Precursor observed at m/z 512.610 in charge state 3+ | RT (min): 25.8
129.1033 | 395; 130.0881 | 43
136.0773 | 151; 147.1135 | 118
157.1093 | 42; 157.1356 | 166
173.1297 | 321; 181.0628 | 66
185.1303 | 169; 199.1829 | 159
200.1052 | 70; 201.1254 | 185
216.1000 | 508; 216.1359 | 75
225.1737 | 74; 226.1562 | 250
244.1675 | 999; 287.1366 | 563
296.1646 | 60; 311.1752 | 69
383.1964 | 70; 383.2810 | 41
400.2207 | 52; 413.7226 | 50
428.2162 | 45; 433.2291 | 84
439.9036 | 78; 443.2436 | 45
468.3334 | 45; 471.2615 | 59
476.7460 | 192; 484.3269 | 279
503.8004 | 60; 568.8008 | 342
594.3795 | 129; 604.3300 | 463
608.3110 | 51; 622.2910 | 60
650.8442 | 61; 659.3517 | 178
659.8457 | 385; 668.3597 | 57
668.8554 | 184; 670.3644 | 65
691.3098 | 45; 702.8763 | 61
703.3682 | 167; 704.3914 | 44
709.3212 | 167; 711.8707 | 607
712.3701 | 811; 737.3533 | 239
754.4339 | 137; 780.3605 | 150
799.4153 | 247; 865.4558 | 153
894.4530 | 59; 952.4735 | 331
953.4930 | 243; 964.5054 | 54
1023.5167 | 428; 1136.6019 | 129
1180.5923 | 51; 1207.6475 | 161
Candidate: ISQALASKENSYPK
Assignment confidence: 99%
Alternative assignments: none close
Modified residues: none; Theoretical neutral mass: 1534.7991 Da; Share of listed intensity explained: 76%; Cleavages seen: 11 of 13; From protein: RNA polymerase II-associated protein 3 (RPAP3, Q9H6T3); Location: 244-257; Protein's organism: Homo sapiens; Precursor neutral mass: 1534.808 Da; Order taken from the database: N10-Y12
Identified fragments: 147.1135: y1 +K, 244.1675: y2 +P, 608.3110: y5 +NSY, 737.3533: y6 +E, 865.4558: y7 +K, 433.2291: y7^2+, 952.4735: y8 +S, 476.7460: y8^2+, 1023.5167: y9 +A, 1136.6019: y10 +L, 568.8008: y10^2+, 1207.6475: y11 +A, 604.3300: y11^2+, 668.3597: y12^2+ +Q, 711.8707: y13^2+ +S, 201.1254: b2 +IS, 400.2207: b4 +QA, 129.1033: y1-18, 130.0881: y1-17, 226.1562: y2-18, 659.3517: y12-18^2+, 659.8457: y12-17^2+, 702.8763: y13-18^2+, 703.3682: y13-17^2+, 311.1752: b3-18, 383.1964: b4-17, 173.1297: a2, 157.1356: internal AL-28, 185.1303: internal AL, 200.1052: internal QA, 216.1000: internal SQ, 216.1359: internal SK, 287.1366: internal SQA, 136.0773: imm Y, 712.3701: y13^2+ isotope

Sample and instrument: Species sampled: Homo sapiens. The protease used was trypsin. The fragmentation method was HCD.